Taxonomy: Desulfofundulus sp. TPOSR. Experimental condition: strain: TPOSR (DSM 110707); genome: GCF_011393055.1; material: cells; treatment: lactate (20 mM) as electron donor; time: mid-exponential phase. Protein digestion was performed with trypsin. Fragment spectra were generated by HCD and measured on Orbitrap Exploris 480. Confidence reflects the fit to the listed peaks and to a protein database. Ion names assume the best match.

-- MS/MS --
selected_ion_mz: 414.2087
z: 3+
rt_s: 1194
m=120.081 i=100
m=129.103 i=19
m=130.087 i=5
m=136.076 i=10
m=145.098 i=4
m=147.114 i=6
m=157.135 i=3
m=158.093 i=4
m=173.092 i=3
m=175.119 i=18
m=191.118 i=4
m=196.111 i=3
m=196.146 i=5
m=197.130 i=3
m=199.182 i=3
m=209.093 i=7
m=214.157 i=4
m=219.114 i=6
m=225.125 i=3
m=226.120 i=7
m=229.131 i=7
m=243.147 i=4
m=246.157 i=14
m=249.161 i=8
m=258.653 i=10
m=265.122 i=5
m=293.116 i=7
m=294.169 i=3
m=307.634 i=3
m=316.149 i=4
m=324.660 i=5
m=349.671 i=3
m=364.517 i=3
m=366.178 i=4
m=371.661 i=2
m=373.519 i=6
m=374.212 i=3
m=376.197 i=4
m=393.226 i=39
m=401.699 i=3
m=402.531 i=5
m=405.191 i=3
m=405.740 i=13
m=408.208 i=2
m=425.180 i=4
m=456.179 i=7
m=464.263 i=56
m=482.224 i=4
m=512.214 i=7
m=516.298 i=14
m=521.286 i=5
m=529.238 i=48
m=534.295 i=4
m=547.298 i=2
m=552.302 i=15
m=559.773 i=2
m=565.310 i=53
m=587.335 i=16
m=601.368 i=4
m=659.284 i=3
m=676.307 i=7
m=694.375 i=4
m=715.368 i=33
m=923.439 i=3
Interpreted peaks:
- y1, 175.119
- y2, 246.157
- y3, 393.226
- y4, 464.263
- y5, 565.310
- b2, 243.147
- b5, 529.238
- b5++, 265.122
- b6, 676.307
- y1-NH3, 158.093
- y2-NH3, 229.131
- y3-NH3, 376.197
- y5-H2O, 547.298
- y6-H2O, 694.375
- y8-H2O, 923.439
- b2-NH3, 226.120
- b5-NH3, 512.214
- b6-NH3, 659.284
- prec-H2O+++, 408.208
- int. TA-CO, 145.098
- int. TA, 173.092
- int. AF-CO, 191.118
- int. AF, 219.114
- Imm-F, 120.081
First choice: NKGNDFTAFAR (firm)
PTMs: none; Elemental formula: C54H81N17O17; Precursor mass error: +3.7 ppm; Matched intensity: 60%; Cleavages seen: 7 of 10; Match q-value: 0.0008; Observed mass: 1239.604 Da; Residues whose order the peaks leave open: N1-K2, G3-D5